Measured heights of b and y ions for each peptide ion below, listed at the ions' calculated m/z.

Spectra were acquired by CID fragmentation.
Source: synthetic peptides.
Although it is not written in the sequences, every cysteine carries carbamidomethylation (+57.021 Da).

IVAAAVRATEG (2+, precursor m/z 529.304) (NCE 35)
205.082;90[y2] 213.160;260[b2]
284.197;130[b3] 306.130;50[y3]
355.234;120[b4] 377.167;90[y4]
423.227;100[y9++] 426.271;290[b5]
427.266;150[b9++] 472.762;30[y10++]
491.788;780[b10++] 632.336;350[y6]
681.441;160[b7] 703.373;340[y7]
752.478;130[b8] 774.410;200[y8]
845.448;1000[y9] 853.525;500[b9]
944.516;20[y10]

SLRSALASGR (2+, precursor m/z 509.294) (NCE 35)
175.119;123[y1] 201.123;88[b2]
232.140;53[y2] 319.172;123[y3]
357.224;211[b3] 390.210;281[y4]
409.236;175[y8++] 422.238;35[b9++]
444.257;105[b4] 465.778;88[y9++]
503.294;281[y5] 515.294;53[b5]
574.331;298[y6] 628.378;281[b6]
661.363;1000[y7] 699.415;456[b7]
786.447;228[b8] 843.468;351[b9]

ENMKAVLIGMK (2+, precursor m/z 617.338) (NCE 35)
244.093;143[b2] 278.153;20[y2]
281.175;41[y5++] 330.709;41[y6++]
335.175;408[y3] 337.171;20[b6++]
375.133;122[b3] 393.713;41[b7++]
430.275;82[y8++] 448.259;265[y4]
450.255;41[b8++] 478.765;41[b9++]
495.796;224[y9++] 503.228;245[b4]
544.286;122[b10++] 552.817;775[y10++]
561.343;653[y5] 574.265;388[b5]
660.411;367[y6] 673.334;163[b6]
731.448;1000[y7] 786.418;82[b7]
859.543;326[y8] 899.502;102[b8]
956.523;82[b9] 990.584;306[y9]
1087.564;245[b10] 1104.627;102[y10]

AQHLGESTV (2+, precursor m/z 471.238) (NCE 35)
200.103;40[b2] 219.134;260[y2]
225.627;20[b4++] 306.166;140[y3]
318.659;50[b6++] 337.162;150[b3]
362.175;30[b7++] 371.690;20[y7++]
412.698;1000[b8++] 435.209;120[y4]
435.719;50[y8++] 450.246;200[b4]
492.230;90[y5] 507.267;80[b5]
605.314;120[y6] 636.310;530[b6]
723.342;370[b7] 742.373;90[y7]
824.390;350[b8]

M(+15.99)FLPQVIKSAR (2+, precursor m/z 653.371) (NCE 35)
246.156;29[y2] 295.111;157[b2]
333.188;57[y3] 401.251;14[y7++]
408.195;443[b3] 449.777;257[y8++]
461.283;114[y4] 487.281;29[b8++]
505.248;29[b4] 506.319;186[y9++]
566.315;29[b10++] 574.367;114[y5]
579.853;57[y10++] 633.307;43[b5]
673.436;57[y6] 732.375;43[b6]
801.494;57[y7] 845.459;57[b7]
898.547;1000[y8] 973.554;29[b8]
1011.631;57[y9] 1060.586;29[b9]
1131.623;29[b10] 1158.699;71[y10]